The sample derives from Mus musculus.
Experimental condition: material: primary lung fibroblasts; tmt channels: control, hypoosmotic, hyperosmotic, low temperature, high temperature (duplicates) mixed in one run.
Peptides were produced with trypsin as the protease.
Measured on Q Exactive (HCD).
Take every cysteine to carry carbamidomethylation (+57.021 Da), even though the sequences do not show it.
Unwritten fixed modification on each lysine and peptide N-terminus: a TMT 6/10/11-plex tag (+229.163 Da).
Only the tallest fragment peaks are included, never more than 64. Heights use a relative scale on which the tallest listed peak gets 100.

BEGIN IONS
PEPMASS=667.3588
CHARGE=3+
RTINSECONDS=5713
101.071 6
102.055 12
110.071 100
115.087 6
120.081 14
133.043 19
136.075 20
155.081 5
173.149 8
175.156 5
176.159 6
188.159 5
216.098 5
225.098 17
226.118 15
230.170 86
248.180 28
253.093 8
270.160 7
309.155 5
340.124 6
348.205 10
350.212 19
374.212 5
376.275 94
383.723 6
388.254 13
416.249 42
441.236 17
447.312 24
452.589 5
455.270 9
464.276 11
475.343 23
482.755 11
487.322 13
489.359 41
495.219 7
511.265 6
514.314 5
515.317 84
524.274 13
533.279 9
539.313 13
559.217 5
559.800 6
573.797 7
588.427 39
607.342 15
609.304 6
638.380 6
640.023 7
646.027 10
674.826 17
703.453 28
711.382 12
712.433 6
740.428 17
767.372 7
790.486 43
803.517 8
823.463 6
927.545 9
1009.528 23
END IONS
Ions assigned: 376.275 y1, 489.359 y2, 588.427 y3, 703.453 y4, 790.486 y5, 927.545 y6, 464.276 y6++, 416.249 b1, 515.317 b2, 740.428 b4, 455.270 y6-H2O++, 823.463 b5-CH4SO, 1009.528 b7-CH4SO, 388.254 a1, 487.322 a2, 712.433 a4, 646.027 p-CH4SO+++, 225.098 int. HS, 226.118 int. PQ, 253.093 int. DH, 340.124 int. DHS, 559.217 int. PQM[Oxidation]AD, 101.071 Q immonium, 110.071 H immonium, 230.170 cleaved tag
Peptide call: WVPQM[Oxidation]ADHSDVLK
Probability: 0.99
Other possibilities: none in contention
Modified residues: oxidation on M5; Molecular formula: C84[13C]8H144N20[15N]2O25S; Share of listed intensity explained: 64%; Bond coverage: 9 of 12; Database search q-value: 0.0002; From protein: Hydroxymethylglutaryl-CoA lyase, mitochondrial (Hmgcl, P38060); Protein positions: 81-93; Order not shown by the fragments: P3-Q4, M5-D7